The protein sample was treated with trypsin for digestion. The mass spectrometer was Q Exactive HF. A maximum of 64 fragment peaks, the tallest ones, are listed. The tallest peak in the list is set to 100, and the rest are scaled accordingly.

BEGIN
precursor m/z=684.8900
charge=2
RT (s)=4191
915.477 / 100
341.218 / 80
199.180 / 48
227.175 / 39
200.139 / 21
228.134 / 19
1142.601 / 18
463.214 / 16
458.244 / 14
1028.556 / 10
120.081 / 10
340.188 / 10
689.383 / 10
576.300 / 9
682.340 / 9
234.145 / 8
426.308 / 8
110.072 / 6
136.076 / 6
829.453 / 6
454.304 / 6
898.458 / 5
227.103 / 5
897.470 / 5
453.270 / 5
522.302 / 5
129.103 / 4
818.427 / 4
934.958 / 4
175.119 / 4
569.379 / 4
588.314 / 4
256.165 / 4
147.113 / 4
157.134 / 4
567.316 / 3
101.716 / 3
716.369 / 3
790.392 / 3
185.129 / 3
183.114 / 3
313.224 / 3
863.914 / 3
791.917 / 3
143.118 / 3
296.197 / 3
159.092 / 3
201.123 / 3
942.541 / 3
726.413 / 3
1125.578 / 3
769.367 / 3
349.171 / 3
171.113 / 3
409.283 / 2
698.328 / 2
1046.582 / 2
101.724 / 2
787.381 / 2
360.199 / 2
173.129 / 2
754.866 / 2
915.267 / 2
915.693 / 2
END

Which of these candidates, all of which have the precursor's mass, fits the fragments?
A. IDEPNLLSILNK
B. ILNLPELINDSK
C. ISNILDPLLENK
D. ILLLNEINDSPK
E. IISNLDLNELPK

Option B, ILNLPELINDSK.

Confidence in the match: near certain
Peaks accounted for: 147.11 y1, 234.15 y2, 349.17 y3, 463.21 y4, 576.30 y5, 689.38 y6, 818.43 y7, 915.48 y8, 458.24 y8++, 1028.56 y9, 1142.60 y10, 227.18 b2, 341.22 b3, 454.30 b4, 129.10 y1-H2O, 897.47 y8-H2O, 898.46 y8-NH3, 1125.58 y10-NH3, 199.18 a2, 313.22 a3, 426.31 a4, 200.14 internal LN-CO, 227.10 internal PE, 228.13 internal LN, 340.19 internal LPE, 453.27 internal LPEL, 567.32 internal PELIN, 682.34 internal PELIND
Likely co-fragmented peptide: ILTATVDNANVLLQIDNAR [z=3] - 175.12 y1, 360.20 y3, 588.31 y5, 716.37 y6, 829.45 y7, 942.54 y8